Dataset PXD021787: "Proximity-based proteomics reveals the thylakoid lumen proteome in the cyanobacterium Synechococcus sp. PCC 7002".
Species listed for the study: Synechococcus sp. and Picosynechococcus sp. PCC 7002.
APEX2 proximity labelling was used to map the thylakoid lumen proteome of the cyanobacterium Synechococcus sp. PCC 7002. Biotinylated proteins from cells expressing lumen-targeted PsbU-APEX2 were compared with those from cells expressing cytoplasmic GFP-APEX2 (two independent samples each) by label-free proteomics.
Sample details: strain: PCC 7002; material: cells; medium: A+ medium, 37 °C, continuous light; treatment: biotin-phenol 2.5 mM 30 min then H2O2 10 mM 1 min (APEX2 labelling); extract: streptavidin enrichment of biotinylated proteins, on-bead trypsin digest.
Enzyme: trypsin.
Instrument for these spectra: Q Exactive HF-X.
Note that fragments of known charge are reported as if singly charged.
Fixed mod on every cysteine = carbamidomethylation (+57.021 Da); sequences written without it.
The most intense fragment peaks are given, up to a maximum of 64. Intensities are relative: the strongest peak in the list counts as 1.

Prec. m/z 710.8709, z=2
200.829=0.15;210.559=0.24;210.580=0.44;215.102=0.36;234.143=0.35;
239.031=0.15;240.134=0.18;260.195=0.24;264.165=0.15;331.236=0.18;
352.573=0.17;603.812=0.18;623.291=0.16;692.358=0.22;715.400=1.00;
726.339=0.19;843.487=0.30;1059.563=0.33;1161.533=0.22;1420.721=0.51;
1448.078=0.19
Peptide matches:
- VDFSEKPTGEALK, probability 99%
Error: +1.9 ppm
Share of listed intensity explained: 56%
Cleavages seen: 6 of 12
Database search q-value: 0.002
Assigned peaks: 215.102 [b2+], 260.195 [y2+], 331.236 [y3+], 603.812 [y11++], 715.400 [y7+], 843.487 [y8+], 1059.563 [y10+], 1161.533 [b11+], 1420.721 [parent+]